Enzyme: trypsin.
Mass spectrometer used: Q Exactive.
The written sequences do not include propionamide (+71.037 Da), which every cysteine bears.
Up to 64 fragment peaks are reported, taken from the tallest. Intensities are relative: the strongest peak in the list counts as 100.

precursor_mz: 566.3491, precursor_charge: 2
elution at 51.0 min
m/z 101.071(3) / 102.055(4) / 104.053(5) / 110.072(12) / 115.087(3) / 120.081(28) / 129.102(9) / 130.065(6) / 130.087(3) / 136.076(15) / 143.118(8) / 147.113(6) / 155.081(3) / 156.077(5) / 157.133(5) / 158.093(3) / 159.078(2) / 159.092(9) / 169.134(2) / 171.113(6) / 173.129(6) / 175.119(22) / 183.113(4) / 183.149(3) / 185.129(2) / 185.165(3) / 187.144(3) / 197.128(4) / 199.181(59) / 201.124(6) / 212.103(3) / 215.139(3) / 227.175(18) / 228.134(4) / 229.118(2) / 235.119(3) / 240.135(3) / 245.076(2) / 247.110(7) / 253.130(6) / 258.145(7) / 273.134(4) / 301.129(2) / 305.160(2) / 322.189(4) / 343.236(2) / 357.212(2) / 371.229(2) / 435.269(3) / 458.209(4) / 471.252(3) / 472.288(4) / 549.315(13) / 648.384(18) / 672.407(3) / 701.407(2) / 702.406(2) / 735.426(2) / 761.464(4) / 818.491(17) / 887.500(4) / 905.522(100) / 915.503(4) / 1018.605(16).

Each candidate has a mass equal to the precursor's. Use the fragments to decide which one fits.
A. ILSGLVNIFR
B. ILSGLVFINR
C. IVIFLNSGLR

Option A. Matched b and y fragment ions: 11 for A, 9 for B and 2 for C.

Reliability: near certain
Peak assignments: {"y8": 905.522, "a2": 199.181, "immonium F": 120.081, "y1": 175.119, "b2": 227.175, "y5": 648.384, "y7": 818.491, "y9": 1018.605, "y4": 549.315, "int(GL-CO)": 143.118, "int(LSG)": 258.145, "int(LS)": 201.124, "int(GL)": 171.113, "int(LS-CO)": 173.129, "y2": 322.189, "y6": 761.464, "int(LS-H2O)": 183.113, "int(NI)": 228.134, "y3": 435.269, "y1-NH3": 158.093, "int(LSG-H2O)": 240.135, "int(SGLV)": 357.212, "a4": 343.236, "y2-NH3": 305.160, "b4": 371.229}